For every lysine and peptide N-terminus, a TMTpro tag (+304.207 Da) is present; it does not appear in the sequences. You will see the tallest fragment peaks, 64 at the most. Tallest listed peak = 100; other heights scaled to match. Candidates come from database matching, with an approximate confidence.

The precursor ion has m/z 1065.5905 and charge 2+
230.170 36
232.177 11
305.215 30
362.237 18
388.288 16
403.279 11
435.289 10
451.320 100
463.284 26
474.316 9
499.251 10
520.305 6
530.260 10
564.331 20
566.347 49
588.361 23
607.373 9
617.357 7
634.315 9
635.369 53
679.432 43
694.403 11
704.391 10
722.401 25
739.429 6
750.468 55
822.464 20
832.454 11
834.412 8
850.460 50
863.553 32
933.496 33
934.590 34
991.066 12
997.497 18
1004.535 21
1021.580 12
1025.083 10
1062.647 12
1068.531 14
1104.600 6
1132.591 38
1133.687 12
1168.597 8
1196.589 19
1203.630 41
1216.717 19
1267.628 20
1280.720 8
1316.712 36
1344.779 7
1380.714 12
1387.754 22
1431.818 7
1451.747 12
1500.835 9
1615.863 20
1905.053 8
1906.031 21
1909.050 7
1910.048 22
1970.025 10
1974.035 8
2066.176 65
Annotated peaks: y1 +K at 451.32, y2 +D at 566.35, y3 +L at 679.43, y4 +A at 750.47, y5 +L at 863.55, y6 +A at 934.59, y7 +Q at 1062.65, y8 +A at 1133.69, y9 +M[+15.9949] at 1280.72, b1 +G at 362.24, b2 +T at 463.28, b3 +T at 564.33, b4 +A at 635.37, b5 +S at 722.40, b6 +Q at 850.46, b7 +M[+15.9949] at 997.50, b8 +A at 1068.53, b9 +Q at 1196.59, b10 +A at 1267.63, b11 +L at 1380.71, b12 +A at 1451.75, y9-CH4SO at 1216.72, y10-CH4SO at 1344.78, y11-CH4SO at 1431.82, b4-H2O at 617.36, b5-H2O at 704.39, b6-H2O at 832.45, b7-CH4SO at 933.50, b8-CH4SO at 1004.54, b9-CH4SO at 1132.59, b10-CH4SO at 1203.63, b11-CH4SO at 1316.71, b12-CH4SO at 1387.75, b13-CH4SO at 1500.84, b14-CH4SO at 1615.86, a2 at 435.29, a4 at 607.37, a5 at 694.40, a6 at 822.46, a9 at 1168.60, tag ion at 305.22
Top hit: GTTASQM[+15.9949]AQALALDK, 99%
Mods: oxidation on M7
Mass error: +0.8 ppm
Matched intensity: 75%
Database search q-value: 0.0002
Measured neutral mass: 2129.166 Da
Order not shown by the fragments: none

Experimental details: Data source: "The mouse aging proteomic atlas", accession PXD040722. Sample: Mus musculus. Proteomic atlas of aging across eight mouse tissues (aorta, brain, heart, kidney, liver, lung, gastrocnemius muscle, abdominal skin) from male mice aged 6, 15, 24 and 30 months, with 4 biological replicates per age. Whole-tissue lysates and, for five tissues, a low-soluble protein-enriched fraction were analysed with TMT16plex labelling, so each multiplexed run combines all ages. The protease here was trypsin. Data acquired on Orbitrap Fusion Lumos.